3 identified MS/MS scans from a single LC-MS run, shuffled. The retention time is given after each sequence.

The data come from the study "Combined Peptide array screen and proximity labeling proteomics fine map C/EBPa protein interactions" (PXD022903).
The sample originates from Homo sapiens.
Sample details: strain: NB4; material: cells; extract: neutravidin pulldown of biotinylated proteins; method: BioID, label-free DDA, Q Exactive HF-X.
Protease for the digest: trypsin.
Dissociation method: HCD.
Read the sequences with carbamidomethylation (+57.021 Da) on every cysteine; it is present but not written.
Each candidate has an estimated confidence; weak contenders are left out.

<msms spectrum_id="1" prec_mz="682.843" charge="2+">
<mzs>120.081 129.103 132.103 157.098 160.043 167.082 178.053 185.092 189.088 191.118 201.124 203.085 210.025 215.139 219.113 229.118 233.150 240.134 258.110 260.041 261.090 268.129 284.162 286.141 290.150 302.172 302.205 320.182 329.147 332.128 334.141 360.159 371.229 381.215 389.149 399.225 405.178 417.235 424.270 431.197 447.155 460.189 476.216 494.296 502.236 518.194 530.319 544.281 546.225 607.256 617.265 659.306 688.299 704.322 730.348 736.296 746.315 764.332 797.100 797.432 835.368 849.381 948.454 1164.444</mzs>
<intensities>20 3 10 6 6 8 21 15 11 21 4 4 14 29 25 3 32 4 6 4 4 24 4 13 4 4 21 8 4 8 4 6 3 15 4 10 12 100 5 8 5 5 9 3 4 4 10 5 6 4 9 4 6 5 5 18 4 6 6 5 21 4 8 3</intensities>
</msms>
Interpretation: AFADAMEVIPSTL
Match probability: 99%
Labelled peaks: 132.103 -> y1 | 233.150 -> y2 | 320.182 -> y3 | 417.235 -> y4 | 530.319 -> y5 | 219.113 -> b2 | 290.150 -> b3 | 405.178 -> b4 | 476.216 -> b5 | 607.256 -> b6 | 736.296 -> b7 | 835.368 -> b8 | 948.454 -> b9 | 215.139 -> y2-H2O | 302.172 -> y3-H2O | 399.225 -> y4-H2O | 191.118 -> a2 | 157.098 -> int PS-CO | 167.082 -> int PS-H2O | 185.092 -> int PS | 189.088 -> int ST | 201.124 -> int EV-CO | 203.085 -> int AM | 229.118 -> int EV | 258.110 -> int ADA | 261.090 -> int ME | 268.129 -> int PST-H2O | 286.141 -> int PST | 332.128 -> int AME | 334.141 -> int FAD | 360.159 -> int MEV | 389.149 -> int ADAM | 431.197 -> int AMEV | 447.155 -> int DAME | 120.081 -> immonium F
Recorded at 96.3 min

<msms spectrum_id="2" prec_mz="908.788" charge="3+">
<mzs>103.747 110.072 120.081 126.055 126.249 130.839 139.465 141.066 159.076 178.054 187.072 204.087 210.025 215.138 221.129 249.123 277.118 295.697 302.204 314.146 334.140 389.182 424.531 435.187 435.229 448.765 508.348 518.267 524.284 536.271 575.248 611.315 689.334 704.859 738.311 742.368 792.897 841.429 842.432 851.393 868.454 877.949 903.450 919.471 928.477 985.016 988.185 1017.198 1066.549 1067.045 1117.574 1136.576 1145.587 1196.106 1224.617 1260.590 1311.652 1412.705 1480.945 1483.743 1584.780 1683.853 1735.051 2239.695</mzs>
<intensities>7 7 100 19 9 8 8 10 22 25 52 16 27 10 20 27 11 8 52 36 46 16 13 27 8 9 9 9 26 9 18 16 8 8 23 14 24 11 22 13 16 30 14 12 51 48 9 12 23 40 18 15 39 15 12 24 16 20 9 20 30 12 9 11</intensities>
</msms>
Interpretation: GEFTGTYITAVTATSNEIKESPLHGT
Match probability: 99%
Labelled peaks: 314.146 -> y3 | 524.284 -> y5 | 611.315 -> y6 | 868.454 -> y8 | 1224.617 -> y11 | 1311.652 -> y12 | 1412.705 -> y13 | 1483.743 -> y14 | 742.368 -> y14²⁺ | 1584.780 -> y15 | 792.897 -> y15²⁺ | 1683.853 -> y16 | 842.432 -> y16²⁺ | 877.949 -> y17²⁺ | 928.477 -> y18²⁺ | 985.016 -> y19²⁺ | 1066.549 -> y20²⁺ | 1145.587 -> y22²⁺ | 1196.106 -> y23²⁺ | 187.072 -> b2 | 334.140 -> b3 | 435.187 -> b4 | 919.471 -> y18-H2O²⁺ | 1136.576 -> y22-H2O²⁺ | 575.248 -> b6-H2O | 738.311 -> b7-H2O | 851.393 -> b8-H2O | 159.076 -> a2 | 215.138 -> int IT | 221.129 -> int FT-CO | 249.123 -> int FT | 277.118 -> int EF | 110.072 -> immonium H | 120.081 -> immonium F | 1067.045 -> y20²⁺ M+1
Recorded at 82.7 min

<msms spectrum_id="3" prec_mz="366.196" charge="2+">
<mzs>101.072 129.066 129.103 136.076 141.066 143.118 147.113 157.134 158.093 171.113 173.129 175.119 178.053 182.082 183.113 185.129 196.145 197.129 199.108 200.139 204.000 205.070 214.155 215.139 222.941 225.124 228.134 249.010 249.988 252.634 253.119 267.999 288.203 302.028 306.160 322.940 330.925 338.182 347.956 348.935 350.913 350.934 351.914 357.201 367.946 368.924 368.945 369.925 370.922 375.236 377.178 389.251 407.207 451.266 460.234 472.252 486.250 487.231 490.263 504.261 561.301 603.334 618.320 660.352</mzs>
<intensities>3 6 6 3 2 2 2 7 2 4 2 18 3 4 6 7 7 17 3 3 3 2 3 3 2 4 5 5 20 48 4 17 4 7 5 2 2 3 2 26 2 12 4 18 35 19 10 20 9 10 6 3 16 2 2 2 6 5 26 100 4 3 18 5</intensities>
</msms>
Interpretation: AGVPTMR
Match probability: 99%
Labelled peaks: 175.119 -> y1 | 306.160 -> y2 | 407.207 -> y3 | 504.261 -> y4 | 252.634 -> y4²⁺ | 603.334 -> y5 | 660.352 -> y6 | 129.066 -> b2 | 228.134 -> b3 | 158.093 -> y1-NH3 | 486.250 -> y4-H2O | 487.231 -> y4-NH3 | 101.072 -> a2 | 200.139 -> a3
Recorded at 20.5 min